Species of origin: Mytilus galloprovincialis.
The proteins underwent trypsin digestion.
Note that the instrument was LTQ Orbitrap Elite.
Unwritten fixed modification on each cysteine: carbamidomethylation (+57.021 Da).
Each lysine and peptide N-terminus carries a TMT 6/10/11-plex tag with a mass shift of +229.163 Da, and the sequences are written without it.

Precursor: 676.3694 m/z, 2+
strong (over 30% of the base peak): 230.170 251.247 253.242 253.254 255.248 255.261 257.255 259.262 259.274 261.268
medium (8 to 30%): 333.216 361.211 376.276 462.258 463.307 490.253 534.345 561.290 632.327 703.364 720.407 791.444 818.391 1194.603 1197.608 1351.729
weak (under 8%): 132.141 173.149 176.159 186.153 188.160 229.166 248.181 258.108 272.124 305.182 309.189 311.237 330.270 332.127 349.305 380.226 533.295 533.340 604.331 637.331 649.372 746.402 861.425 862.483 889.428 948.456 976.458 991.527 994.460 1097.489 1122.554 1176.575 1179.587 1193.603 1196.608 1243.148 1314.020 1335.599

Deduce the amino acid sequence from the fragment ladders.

Precursor at m/z 676.3694 and 2+, hence neutral mass 1350.724 Da.

The y series goes from the C-terminus, and its starting value is water plus a proton (19.018):
y1 376.276: +357.258 = K(+229.16)
y2 463.307: +87.031 = S
y3 534.345: +71.038 = A
y4 649.372: +115.027 = D
y5 720.407: +71.035 = A
y6 791.444: +71.037 = A
y7 862.483: +71.039 = A
y8 991.527: +129.044 = E
Last y -> MH+ (whole peptide): 360.20 = M with the terminal +229.16

b ladder (N-terminus first), start = proton (1.007):
b1 361.211: +360.204 = M with the terminal +229.16
b2 490.253: +129.042 = E
b3 561.290: +71.037 = A
b4 632.327: +71.037 = A
b5 703.364: +71.037 = A
b6 818.391: +115.027 = D
b7 889.428: +71.037 = A
b8 976.458: +87.030 = S
MH+ - H2O - last b ion: 357.26 = K(+229.16)

The peptide assignment is MEAAADASK, for which the calculated mass is 1350.722 Da.

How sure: high
Peaks accounted for: 230.17: whole tag, 258.11: int. AAD, 272.12: int. EAA, 333.22: a1, 361.21: b1, 376.28: y1, 462.26: a2, 463.31: y2, 490.25: b2, 533.30: a3, 534.35: y3, 561.29: b3, 604.33: a4, 632.33: b4, 649.37: y4, 703.36: b5, 720.41: y5, 791.44: y6, 818.39: b6, 862.48: y7, 889.43: b7, 976.46: b8, 991.53: y8, 1351.73: precursor